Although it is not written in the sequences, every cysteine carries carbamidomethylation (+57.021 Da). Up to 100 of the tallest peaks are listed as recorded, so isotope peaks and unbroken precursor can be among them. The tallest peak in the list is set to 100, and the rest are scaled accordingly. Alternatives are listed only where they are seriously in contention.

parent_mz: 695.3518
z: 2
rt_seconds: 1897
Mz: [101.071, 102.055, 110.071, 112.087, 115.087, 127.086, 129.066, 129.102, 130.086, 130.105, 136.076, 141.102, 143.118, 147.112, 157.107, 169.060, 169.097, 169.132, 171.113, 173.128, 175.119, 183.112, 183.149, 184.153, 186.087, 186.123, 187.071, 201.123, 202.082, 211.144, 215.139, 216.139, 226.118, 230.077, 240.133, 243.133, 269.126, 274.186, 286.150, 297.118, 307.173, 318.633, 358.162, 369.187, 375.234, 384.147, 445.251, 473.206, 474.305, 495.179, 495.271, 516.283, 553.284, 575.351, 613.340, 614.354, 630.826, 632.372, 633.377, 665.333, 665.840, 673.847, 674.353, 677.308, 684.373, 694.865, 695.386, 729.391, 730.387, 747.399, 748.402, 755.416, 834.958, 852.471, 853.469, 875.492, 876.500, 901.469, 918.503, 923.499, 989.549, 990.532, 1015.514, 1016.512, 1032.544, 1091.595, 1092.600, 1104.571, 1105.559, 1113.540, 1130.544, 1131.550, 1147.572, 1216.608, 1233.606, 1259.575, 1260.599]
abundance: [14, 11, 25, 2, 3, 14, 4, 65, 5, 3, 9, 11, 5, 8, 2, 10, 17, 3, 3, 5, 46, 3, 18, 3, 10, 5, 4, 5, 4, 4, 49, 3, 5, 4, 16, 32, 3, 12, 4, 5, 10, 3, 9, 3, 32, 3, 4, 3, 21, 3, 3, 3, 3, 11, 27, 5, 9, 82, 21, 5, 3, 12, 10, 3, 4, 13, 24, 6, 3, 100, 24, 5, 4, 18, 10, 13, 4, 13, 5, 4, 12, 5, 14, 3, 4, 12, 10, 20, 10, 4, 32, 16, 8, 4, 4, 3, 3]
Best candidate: IEDNK(carb)DGTVTVR
Est. probability: 90%
Modified residues: carbamylation on K5
Chemical formula: C56H96N18O23
Calculated mass: 1388.6896 Da
Error: -0.4 ppm
Bond coverage: 10 of 11
Protein match: Uncharacterized protein (DPMN_118122, A0A9D4JN80)
Organism: Dreissena polymorpha
Precursor neutral mass: 1388.689 Da
Order not fixed by the main ion series: I1-E2
Matched peaks: 102.055 [Imm-E] | 112.087 [Imm-R-NH3] | 157.107 [y1-H2O] | 173.128 [internal TV-CO] | 175.119 [y1] | 183.112 [internal TV-H2O] | 201.123 [internal TV] | 202.082 [internal DN-CO] | 215.139 [a2] | 230.077 [internal DN] | 243.133 [b2] | 274.186 [y2] | 286.150 [internal NK(carb)] | 358.162 [b3] | 375.234 [y3] | 474.305 [y4] | 575.351 [y5] | 632.372 [y6] | 633.377 [y6 isotope] | 729.391 [y7-H2O] | 747.399 [y7] | 748.402 [y7 isotope] | 901.469 [y8-NH3] | 918.503 [y8] | 1015.514 [y9-NH3] | 1016.512 [y9-NH3 isotope] | 1032.544 [y9] | 1130.544 [y10-NH3] | 1131.550 [y10-NH3 isotope] | 1147.572 [y10] | 1259.575 [y11-NH3]

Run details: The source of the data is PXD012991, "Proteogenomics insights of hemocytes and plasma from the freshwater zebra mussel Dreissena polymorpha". Sample organism: Dreissena polymorpha. The proteins were cleaved with trypsin. The spectra were recorded on Q Exactive.